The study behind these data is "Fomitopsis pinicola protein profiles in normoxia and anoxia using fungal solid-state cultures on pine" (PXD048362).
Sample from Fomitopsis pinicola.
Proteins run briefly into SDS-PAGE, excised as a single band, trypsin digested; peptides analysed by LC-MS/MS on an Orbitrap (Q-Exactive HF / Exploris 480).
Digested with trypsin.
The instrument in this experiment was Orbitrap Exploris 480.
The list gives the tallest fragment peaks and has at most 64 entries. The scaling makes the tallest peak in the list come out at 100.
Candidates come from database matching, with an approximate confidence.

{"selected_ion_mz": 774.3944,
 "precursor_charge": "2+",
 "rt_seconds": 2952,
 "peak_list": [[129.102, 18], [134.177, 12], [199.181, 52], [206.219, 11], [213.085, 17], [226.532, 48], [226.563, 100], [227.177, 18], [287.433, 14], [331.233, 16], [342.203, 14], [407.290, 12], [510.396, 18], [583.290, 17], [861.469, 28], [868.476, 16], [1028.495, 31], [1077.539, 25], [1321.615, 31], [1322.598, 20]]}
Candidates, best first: {"LLDESESNSEIAIK": 0.90}
Modifications: none
Formula: C65H110N16O27
Precursor mass error: +1.0 ppm
Intensity explained: 39%
Backbone bonds with an ion: 5 of 13
Measured neutral mass: 1546.774 Da
Order taken from the database: S5-E6, S7-I11, A12-K14
Peak assignments: y3 at 331.233; y8 at 861.469; y10 at 1077.539; y12 at 1321.615; b2 at 227.177; b3 at 342.203; y1-H2O at 129.102; a2 at 199.181